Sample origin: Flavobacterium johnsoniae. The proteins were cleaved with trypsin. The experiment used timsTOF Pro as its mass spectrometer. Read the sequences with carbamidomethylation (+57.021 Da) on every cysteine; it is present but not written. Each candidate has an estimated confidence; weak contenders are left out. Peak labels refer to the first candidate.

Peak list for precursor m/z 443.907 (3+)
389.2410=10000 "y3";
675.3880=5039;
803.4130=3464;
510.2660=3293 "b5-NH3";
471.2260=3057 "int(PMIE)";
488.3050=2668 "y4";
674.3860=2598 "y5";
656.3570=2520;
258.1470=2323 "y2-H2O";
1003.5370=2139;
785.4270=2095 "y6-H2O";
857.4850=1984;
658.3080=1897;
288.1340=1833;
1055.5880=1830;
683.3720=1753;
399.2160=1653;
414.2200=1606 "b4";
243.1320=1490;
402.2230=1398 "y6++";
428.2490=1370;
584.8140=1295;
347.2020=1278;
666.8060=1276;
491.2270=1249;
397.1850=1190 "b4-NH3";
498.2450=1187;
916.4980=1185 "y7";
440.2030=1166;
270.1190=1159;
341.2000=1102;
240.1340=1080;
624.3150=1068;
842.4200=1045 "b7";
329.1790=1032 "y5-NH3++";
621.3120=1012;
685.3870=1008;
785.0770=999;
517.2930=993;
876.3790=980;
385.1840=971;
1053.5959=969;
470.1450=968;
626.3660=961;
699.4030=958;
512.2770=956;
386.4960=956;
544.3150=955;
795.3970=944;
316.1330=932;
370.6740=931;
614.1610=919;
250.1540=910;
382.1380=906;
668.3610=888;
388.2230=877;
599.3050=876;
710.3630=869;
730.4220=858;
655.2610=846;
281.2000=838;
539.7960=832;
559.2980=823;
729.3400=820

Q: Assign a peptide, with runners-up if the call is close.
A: GKPMIEWVIEK (prob. 0.90)

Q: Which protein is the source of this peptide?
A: Nucleotidyl transferase (Fjoh_0349, A5FN27), residues 31 to 41.